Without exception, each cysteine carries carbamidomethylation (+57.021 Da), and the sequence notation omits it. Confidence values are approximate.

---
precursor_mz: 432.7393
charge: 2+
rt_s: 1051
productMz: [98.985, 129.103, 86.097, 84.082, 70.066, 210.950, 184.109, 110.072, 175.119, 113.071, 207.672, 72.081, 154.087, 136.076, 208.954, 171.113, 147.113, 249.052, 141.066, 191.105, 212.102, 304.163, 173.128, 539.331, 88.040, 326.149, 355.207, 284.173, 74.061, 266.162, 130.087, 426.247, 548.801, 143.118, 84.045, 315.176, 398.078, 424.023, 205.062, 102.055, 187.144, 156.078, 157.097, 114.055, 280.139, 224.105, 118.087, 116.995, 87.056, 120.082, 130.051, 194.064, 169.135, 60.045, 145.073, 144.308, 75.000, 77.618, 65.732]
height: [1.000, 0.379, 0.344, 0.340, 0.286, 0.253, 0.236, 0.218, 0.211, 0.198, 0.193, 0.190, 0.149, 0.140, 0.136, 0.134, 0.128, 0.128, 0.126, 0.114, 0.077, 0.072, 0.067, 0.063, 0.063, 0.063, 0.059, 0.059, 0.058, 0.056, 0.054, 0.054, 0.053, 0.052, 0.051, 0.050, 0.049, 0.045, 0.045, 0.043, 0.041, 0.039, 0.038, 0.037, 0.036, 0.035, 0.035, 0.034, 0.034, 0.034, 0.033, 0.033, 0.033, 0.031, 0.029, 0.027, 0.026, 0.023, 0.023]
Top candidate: (+26)-NANLAAHK - 0.75
Peaks accounted for: 84.082 (imm K-NH3), 86.097 (imm L/I), 87.056 (imm N), 110.072 (imm H), 113.071 (a1), 129.103 (y1-H2O), 130.087 (y1-NH3), 141.066 (b1), 147.113 (y1), 184.109 (a2), 212.102 (b2), 266.162 (y2-H2O), 280.139 (internal AAH), 284.173 (y2), 326.149 (b3), 355.207 (y3), 426.247 (y4), 539.331 (y5)

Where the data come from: The sample is from Saccharomyces cerevisiae. Freezer-mill lysis, anti-MYC immunoprecipitation on protein G Sepharose, SDS-PAGE whole-lane excision, in-gel trypsin digestion; C18 nanoLC (56-min gradient) on Q Exactive HF, top-15 data-dependent HCD. Sample conditions: strain: S288C (BY4741); material: cells; extract: anti-MYC immunoprecipitate. Proteolysis was carried out with trypsin. Spectra were acquired on Q Exactive HF.